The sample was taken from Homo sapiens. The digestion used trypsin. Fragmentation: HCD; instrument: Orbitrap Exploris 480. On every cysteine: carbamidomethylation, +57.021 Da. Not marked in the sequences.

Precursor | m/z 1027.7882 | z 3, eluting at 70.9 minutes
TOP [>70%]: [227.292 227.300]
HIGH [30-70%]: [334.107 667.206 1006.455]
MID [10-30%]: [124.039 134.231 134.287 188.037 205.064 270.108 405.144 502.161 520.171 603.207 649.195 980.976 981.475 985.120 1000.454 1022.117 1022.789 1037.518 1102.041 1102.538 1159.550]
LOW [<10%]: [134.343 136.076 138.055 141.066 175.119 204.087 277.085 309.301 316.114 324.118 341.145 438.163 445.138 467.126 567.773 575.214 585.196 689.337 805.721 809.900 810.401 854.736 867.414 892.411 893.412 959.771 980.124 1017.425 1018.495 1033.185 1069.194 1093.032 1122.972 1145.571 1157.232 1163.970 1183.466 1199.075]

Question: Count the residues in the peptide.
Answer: Residues: 26.

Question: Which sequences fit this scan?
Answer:
1) GM[+15.9949]EADM[+15.9949]PDEINIDELLELESEEERSR [firm, 99%]

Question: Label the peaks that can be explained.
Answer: 175.119 y1 | 892.411 y7 | 567.773 y9 2+ | 809.900 y13 2+ | 867.414 y14 2+ | 980.976 y16 2+ | 1037.518 y17 2+ | 1102.041 y18 2+ | 1159.550 y19 2+ | 959.771 y24 3+ | 205.064 b2 | 334.107 b3 | 405.144 b4 | 520.171 b5 | 667.206 b6 | 1093.032 y18-H2O 2+ | 1199.075 y20-H2O 2+ | 141.066 b2-CH4SO | 270.108 b3-CH4SO | 341.145 b4-CH4SO | 502.161 b5-H2O | 603.207 b6-CH4SO | 649.195 b6-H2O | 1006.455 parent-CH4SO 3+ | 1022.117 parent-NH3 3+ | 316.114 internal EAD | 810.401 y13 2+ iso1 | 981.475 y16 2+ iso1 | 1102.538 y18 2+ iso1